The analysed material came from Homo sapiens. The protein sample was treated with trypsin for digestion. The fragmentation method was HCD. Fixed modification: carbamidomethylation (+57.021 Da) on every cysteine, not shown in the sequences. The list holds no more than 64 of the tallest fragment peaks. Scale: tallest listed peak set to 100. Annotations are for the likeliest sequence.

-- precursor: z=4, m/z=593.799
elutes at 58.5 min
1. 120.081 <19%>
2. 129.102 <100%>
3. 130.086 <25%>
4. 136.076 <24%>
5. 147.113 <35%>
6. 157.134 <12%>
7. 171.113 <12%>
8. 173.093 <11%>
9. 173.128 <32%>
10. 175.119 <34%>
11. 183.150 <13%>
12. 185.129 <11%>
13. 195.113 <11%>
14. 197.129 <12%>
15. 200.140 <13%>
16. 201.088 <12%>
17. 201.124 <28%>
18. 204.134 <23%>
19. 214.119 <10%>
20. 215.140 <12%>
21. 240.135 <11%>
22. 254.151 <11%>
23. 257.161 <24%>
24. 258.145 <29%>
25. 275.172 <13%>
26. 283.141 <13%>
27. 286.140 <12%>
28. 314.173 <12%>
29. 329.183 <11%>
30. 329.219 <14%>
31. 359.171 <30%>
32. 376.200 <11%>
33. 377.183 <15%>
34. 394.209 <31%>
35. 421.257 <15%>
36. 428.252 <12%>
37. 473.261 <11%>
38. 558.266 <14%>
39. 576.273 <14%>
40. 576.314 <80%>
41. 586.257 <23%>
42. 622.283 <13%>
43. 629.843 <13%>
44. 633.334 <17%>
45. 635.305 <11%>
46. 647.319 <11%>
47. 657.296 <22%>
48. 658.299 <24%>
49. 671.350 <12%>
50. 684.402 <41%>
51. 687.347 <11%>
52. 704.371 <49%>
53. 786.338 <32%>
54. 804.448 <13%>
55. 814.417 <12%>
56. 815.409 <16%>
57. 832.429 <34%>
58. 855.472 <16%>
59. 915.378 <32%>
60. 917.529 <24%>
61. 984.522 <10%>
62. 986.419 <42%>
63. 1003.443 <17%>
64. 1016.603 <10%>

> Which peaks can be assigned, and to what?
y1-18 (129.102), y1-17 (130.086), y1 (147.113), y2-18 (257.161), y2-17 (258.145), y2 (275.172), int EAL (314.173), int EAK (329.183), int SRD (359.171), y8^2 (473.261), a4 (558.266), b4 (586.257), b10^2 (622.283), y11^2 (629.843), y5 (633.334), b5 (657.296), y6-17 (687.347), y6 (704.371), b6 (786.338), y7-18 (814.417), y7-17 (815.409), y7 (832.429), b7 (915.378), b8 (986.419)

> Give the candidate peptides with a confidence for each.
(+43.01)-ERQEAEEAKEALLQASRDQK
P(correct): 99%

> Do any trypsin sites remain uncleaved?
Total missed: 3 (after R2, K9 and R17).

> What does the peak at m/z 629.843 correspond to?
The signal at m/z 629.843 is annotated y11^2: the last 11 residues (EALLQASRDQK), charge 2+.

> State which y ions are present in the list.
y1, y2, y5, y6, y7, y8 and y11.

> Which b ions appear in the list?
b4, b5, b6, b7, b8 and b10.